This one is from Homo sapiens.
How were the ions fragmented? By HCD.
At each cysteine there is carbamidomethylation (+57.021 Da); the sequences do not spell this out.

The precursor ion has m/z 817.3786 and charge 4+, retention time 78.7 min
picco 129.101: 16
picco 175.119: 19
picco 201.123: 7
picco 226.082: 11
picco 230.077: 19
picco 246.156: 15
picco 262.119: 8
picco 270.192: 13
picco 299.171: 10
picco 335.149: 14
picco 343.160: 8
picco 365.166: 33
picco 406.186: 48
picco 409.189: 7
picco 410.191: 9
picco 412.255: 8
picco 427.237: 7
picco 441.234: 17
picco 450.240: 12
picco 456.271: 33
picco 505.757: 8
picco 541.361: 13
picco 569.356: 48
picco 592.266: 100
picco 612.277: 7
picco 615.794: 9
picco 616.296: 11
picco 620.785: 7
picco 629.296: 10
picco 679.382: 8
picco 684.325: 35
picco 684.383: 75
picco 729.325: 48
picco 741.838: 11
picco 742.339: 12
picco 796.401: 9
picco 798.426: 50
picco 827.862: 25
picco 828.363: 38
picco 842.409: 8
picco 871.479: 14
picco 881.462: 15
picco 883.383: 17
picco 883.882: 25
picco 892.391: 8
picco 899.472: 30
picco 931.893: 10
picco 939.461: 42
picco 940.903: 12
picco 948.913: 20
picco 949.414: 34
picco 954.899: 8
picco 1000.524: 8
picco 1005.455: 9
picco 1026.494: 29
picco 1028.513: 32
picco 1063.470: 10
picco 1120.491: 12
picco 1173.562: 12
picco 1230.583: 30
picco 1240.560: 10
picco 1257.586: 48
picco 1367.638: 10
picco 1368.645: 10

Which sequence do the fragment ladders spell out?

Given a precursor m/z of 817.3786 and a charge of 4+, the neutral mass equals 3265.485 Da.

y ladder (C-terminus first), start = water + proton (19.018):
y1 175.119: +156.101 = R
y2 335.149: +160.030 = C(+57.02)
y3 406.186: +71.037 = A
y4 592.266: +186.080 = W
y5 729.325: +137.059 = H
y6 842.409: +113.084 = L/I
y7 939.461: +97.052 = P
y8 1026.494: +87.033 = S
y9 1173.562: +147.068 = F
y10 1230.583: +57.021 = G
y11 1367.638: +137.055 = H
From the last y ion to the intact peptide (MH+): 1898.85 = an unresolved gap

b ladder from the N-terminus, baseline proton = 1.007:
b2 270.192: +269.185 = a gap, perhaps L/I + R
b3 456.271: +186.079 = W
b4 569.356: +113.085 = L/I
b5 684.383: +115.027 = D
b6 798.426: +114.043 = N
b7 899.472: +101.046 = T
b8 1028.513: +129.041 = E
b10 1257.586: +229.073 = a gap, perhaps D + N

Across the two ladders, b 1257.586 to the complement of y 1367.638: 642.28 = an unresolved gap

Sequence with mass gaps: [269.185]WLDNTE[229.073][642.28]HGFSPLHWACR. Each L may be isoleucine.

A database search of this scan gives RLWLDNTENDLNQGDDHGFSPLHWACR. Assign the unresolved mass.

269.185: RL, 269.185 by calculation
229.073: ND, 229.070 by calculation
642.28: LNQGDD, 642.261 by calculation
Total: 3265.475 Da calculated, 3265.485 Da from the precursor.

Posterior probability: 99%
Ion assignments: 175.12 -> y1 | 230.08 -> int DN | 270.19 -> b2 | 335.15 -> y2 | 343.16 -> int LDN | 365.17 -> y5^2+ | 406.19 -> y3 | 441.23 -> b7-18^2+ | 450.24 -> b7^2+ | 456.27 -> b3 | 505.76 -> b8-18^2+ | 541.36 -> a4 | 569.36 -> b4 | 592.27 -> y4 | 615.79 -> y10^2+ | 616.30 -> y10^2+ iso1 | 620.79 -> b10-17^2+ | 629.30 -> b10^2+ | 684.33 -> y11^2+ | 684.38 -> b5 | 729.33 -> y5 | 741.84 -> y12^2+ | 742.34 -> y12^2+ iso1 | 798.43 -> b6 | 827.86 -> y14^2+ | 828.36 -> y14^2+ iso1 | 842.41 -> y6 | 871.48 -> a7 | 881.46 -> b7-18 | 883.38 -> y15-17^2+ | 883.88 -> y15-17^2+ iso1 | 899.47 -> b7 | 939.46 -> y7 | 948.91 -> y16^2+ | 949.41 -> y16^2+ iso1 | 1000.52 -> a8 | 1005.46 -> y17^2+ | 1026.49 -> y8 | 1028.51 -> b8 | 1173.56 -> y9 | 1230.58 -> y10 | 1240.56 -> b10-17 | 1257.59 -> b10 | 1367.64 -> y11 | 1368.65 -> y11 iso1